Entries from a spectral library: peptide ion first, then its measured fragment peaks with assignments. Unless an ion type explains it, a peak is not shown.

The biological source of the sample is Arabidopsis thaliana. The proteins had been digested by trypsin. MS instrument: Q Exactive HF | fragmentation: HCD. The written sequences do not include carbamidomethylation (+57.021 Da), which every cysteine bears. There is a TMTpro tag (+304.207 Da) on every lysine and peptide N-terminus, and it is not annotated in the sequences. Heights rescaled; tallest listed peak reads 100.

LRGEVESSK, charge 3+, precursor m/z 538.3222
102.056 20 imm E
112.087 9 imm R-NH3
305.214 76 cleaved tag
380.736 18 b4 2+
418.300 17 b1
451.320 100 y1
494.792 10 b6 2+
520.344 16 y2-H2O
557.375 11 b2-NH3
614.393 16 b3-NH3
625.384 26 y3
743.437 37 b4-NH3
754.426 11 y4
842.510 10 b5-NH3
988.576 11 b6
Conf.: 99%

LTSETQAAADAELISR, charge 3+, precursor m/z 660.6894
101.071 36 imm Q
102.055 41 imm E
115.087 11 internal AA-CO
143.081 10 internal AA
158.092 9 y1-NH3
175.119 35 y1
187.071 8 internal AD
199.071 11 internal SE-H2O
201.087 7 internal AE
201.123 7 internal IS
212.103 14 internal TQ-H2O
217.082 9 internal SE
230.113 25 internal TQ
245.124 8 y2-NH3
258.108 9 internal AAD
262.151 20 y2
305.214 18 cleaved tag
314.170 10 internal AEL
316.113 11 internal DAE
375.234 15 y3
387.151 7 internal ADAE
390.302 8 a1
418.297 44 b1
488.318 25 y4
501.335 12 b2-H2O
519.345 54 b2
588.366 26 b3-H2O
606.377 47 b3
617.360 19 y5
688.397 71 y6
707.425 11 a4
717.408 12 b4-H2O
735.419 100 b4
803.424 51 y7
818.456 24 b5-H2O
836.468 25 b5
874.461 67 y8
945.497 65 y9
964.524 8 b6
1016.534 44 y10
Conf.: 99%

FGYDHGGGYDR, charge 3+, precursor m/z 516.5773
110.072 100 imm H
112.087 5 imm R-NH3
120.081 9 imm F
136.076 37 imm Y
158.092 8 y1-NH3
175.119 39 y1
305.214 16 cleaved tag
509.305 6 b2
567.253 5 y5
624.274 21 y6
761.332 6 y7
787.394 10 b4
Conf.: 98%